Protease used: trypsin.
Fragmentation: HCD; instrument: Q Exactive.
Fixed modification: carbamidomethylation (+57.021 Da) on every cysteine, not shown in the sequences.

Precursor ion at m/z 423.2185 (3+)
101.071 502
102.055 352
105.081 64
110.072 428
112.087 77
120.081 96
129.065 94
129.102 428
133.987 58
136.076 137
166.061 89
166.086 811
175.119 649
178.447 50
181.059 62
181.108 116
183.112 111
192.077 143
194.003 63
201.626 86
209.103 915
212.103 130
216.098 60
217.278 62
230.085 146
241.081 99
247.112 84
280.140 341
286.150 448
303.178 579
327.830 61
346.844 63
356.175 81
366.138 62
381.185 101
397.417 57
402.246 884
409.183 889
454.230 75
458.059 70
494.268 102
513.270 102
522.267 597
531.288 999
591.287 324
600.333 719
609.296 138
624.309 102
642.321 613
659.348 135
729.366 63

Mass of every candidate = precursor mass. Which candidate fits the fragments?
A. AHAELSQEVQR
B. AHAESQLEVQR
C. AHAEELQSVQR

Choice A, AHAELSQEVQR. Matching b and y ions: 11 for A, 8 for B and 7 for C.

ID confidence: 0.99
Matched peaks:
y1	175.119
y2	303.178
y3	402.246
y3^2	201.626
y4	531.288
y5	659.348
b2	209.103
b3	280.140
b4	409.183
b5	522.267
b6	609.296
y2-NH3	286.150
y5-NH3	642.321
b6-H2O	591.287
a2	181.108
a4	381.185
int. SQ	216.098
immonium Q	101.071
immonium E	102.055
immonium H	110.072
immonium R-NH3	112.087